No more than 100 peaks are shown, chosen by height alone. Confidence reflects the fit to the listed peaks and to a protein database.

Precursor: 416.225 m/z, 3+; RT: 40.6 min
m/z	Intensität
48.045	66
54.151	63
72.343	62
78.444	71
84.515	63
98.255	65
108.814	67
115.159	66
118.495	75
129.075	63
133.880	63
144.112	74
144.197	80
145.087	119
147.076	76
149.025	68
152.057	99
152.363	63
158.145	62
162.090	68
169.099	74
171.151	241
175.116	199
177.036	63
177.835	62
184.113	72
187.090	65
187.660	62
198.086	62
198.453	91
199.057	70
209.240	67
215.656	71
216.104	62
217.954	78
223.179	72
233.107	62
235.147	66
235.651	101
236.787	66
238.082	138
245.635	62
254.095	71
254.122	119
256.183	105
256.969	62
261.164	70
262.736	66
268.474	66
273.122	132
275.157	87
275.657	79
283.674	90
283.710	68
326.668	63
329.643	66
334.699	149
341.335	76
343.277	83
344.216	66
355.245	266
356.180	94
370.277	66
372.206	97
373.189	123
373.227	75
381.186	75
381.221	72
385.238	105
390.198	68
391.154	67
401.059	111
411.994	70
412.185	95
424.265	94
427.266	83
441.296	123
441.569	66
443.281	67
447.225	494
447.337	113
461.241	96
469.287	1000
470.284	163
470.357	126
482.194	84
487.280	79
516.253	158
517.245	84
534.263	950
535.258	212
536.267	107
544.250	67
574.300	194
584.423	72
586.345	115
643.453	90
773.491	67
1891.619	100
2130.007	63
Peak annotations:
mz,ion
175.116,y1 +R
447.225,y4 +GQS
534.263,y5 +S
574.300,y10++
355.245,b3 +VVR
469.287,b4 +N
235.147,b4++
283.674,b5++ +P
373.189,y3-NH3
516.253,y5-H2O
381.186,y7-NH3++
275.157,b5-NH3++
171.151,a2
Top candidate: VVRNPFSGQSR
Estimated confidence: very high
Runners-up: n/a
Modified residues: none | Chemical formula: C53H87N19O16 | Calculated monoisotopic mass: 1245.6578 Da | Measured neutral mass: 1245.653 Da

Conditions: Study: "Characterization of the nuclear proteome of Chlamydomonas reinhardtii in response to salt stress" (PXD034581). The sample analysed here came from Chlamydomonas reinhardtii. Conditions of this sample: strain: CC-503 cw92 mt+; material: cells; extract: nuclear proteins; medium: TAP medium; time: 24 h. The protein sample was treated with trypsin for digestion. Data acquired on maXis.